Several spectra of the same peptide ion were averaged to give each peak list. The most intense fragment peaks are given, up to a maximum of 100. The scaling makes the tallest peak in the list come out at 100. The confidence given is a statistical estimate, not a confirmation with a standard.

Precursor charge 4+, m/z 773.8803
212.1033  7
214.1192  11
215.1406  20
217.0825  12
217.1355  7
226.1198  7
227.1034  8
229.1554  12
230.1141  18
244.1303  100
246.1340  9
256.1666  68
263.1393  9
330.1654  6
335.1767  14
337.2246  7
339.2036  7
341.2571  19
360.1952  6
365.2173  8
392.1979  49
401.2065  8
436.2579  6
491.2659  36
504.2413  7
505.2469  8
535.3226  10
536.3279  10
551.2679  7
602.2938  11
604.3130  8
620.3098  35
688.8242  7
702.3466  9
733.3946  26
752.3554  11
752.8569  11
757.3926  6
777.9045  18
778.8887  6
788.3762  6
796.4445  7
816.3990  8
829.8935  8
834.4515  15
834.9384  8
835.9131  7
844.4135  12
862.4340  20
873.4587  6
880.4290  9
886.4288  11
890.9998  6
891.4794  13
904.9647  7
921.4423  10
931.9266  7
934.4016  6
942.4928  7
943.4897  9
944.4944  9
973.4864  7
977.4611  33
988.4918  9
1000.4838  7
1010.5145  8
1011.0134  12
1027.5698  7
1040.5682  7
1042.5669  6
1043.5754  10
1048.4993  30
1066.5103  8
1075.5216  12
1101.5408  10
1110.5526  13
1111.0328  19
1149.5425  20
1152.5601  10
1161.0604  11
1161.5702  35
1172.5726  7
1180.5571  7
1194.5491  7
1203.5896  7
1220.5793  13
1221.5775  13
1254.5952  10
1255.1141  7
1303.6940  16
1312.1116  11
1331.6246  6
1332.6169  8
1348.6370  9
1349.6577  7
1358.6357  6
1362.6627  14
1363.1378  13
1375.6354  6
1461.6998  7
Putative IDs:
  LAAITDWTAEN[Deamidated]VHHAIQATADELEVGMGK, 0.99
Mods: deamidation on N11
Chemical formula: C134H210N36O46S
Backbone bonds with an ion: 19 of 28
Protein match: Glutamate--tRNA ligase (gltX, P04805)
Taxon: Escherichia coli
Order taken from the database: L1-A3, I4-T5, N11-A15, M27-K29
Assigned peaks: 335.18 = y3, 392.20 = y4, 491.27 = y5, 246.13 = y5++, 620.31 = y6, 733.39 = y7, 862.43 = y8, 977.46 = y9, 1048.50 = y10, 1149.54 = y11, 1220.58 = y12, 1348.64 = y13, 1461.70 = y14, 1011.01 = y19++, 1075.52 = y20++, 1111.03 = y21++, 1161.57 = y22++, 1254.60 = y23++, 1312.11 = y24++, 256.17 = b3, 943.49 = b9, 816.40 = b15++, 1180.56 = b22++, 602.29 = y6-H2O, 844.41 = y8-H2O, 1331.62 = y13-NH3, 1066.51 = y20-H2O++, 1152.56 = y22-H2O++, 215.14 = int(IT), 217.08 = int(TD), 226.12 = int(ATA-H2O), 244.13 = int(ATA), 330.17 = int(ITD), 401.21 = int(AITD), 944.49 = b9 M+1, 1221.58 = y12 M+1, 1255.11 = y23++ M+1, 1332.62 = y13-NH3 M+1, 1349.66 = y13 M+1

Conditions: Organism: Escherichia coli. Fragmented by HCD.